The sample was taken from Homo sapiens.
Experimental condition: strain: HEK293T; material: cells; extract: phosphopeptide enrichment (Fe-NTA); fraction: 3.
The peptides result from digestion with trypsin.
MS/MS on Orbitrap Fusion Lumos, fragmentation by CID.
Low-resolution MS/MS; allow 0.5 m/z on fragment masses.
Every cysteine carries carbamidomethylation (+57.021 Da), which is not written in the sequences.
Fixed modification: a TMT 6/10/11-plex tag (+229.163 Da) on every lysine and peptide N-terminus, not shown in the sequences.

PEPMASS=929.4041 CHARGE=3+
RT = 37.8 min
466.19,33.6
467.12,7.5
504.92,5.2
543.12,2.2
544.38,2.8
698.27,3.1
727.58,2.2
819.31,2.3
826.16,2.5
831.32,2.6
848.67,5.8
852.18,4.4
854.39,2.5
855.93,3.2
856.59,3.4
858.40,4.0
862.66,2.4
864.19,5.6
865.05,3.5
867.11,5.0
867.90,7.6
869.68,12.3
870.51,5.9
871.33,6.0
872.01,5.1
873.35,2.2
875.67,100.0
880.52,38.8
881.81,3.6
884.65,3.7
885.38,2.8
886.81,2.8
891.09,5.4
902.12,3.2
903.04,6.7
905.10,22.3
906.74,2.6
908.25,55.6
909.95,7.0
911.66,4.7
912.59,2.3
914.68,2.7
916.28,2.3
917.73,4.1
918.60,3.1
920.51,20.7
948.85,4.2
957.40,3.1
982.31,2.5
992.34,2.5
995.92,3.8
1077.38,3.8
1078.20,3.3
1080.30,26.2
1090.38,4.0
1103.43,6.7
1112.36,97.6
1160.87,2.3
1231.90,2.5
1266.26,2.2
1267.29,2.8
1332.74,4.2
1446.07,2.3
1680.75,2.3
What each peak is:
y4	466.19
b9	1090.38
b13	1680.75
b16++ +PGR	995.92
b17++ +Y	1077.38
y6-H3PO4	698.27
y7-H3PO4	854.39
y8-NH3	992.34
b6-H2O	873.35
b14-H2O++	880.52
b18-H3PO4++	1112.36
y14-H2O++ or y14-NH3++	875.67
y4 13C	467.12
Matches:
#1 SENSEDGAAWM(+15.99)QEPGRYS(+79.97)PPPR | near certain
PTMs: oxidation on M11 and phosphorylation on S18 | Molecular formula: C112[13C]4H174N32[15N]O43PS | Backbone bonds with an ion: 5 of 21 | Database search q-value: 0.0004 | Source protein: Homeobox protein MSX-2 (MSX2, P35548) | Observed mass: 2785.190 Da | Order not shown by the fragments: S1-A9, W10-E13, P14-R16, P19-R22